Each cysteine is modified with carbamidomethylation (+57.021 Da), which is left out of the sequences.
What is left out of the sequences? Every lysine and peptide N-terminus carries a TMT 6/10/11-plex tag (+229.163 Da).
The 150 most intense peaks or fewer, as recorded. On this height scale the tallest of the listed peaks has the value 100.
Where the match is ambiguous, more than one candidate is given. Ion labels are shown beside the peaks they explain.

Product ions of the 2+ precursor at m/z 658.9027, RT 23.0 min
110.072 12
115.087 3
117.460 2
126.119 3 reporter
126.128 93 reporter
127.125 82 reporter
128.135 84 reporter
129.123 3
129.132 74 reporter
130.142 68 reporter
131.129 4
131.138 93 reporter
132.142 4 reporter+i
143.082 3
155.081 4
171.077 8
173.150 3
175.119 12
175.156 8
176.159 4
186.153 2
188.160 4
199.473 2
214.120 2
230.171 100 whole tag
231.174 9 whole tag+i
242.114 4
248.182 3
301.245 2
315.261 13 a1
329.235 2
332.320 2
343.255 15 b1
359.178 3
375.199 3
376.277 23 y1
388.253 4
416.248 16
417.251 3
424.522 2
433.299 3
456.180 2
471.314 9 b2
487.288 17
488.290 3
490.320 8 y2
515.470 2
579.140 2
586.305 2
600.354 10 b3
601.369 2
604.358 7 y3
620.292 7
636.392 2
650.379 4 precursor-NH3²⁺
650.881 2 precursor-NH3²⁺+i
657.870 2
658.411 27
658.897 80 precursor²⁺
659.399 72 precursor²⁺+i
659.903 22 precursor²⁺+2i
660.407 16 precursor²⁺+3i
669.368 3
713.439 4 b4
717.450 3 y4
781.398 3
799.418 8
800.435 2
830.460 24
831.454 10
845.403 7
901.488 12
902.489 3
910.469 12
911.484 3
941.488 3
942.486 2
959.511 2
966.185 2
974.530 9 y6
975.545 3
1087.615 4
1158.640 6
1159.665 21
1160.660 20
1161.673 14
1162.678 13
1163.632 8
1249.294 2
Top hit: IQEINNK - 99%
Elemental formula: C52[13C]8H103N13[15N]2O17 | Theoretical neutral mass: 1315.7865 Da | Mass error: +3.3 ppm | Matched intensity: 71% | Bond coverage: 6 of 6 | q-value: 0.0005 | Source protein: Laminin subunit alpha-4 (LAMA4, Q16363) | Protein positions: 395-401 | Species: Homo sapiens

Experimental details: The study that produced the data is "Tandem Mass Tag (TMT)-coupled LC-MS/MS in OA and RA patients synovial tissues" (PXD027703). organism=Homo sapiens. The sample: run type: fraction series; material: synovial tissue; mixed groups: rheumatoid arthritis pools and osteoarthritis pools; extract: high pH reversed-phase peptide fraction. Enzyme: trypsin. Measured on Q Exactive (HCD).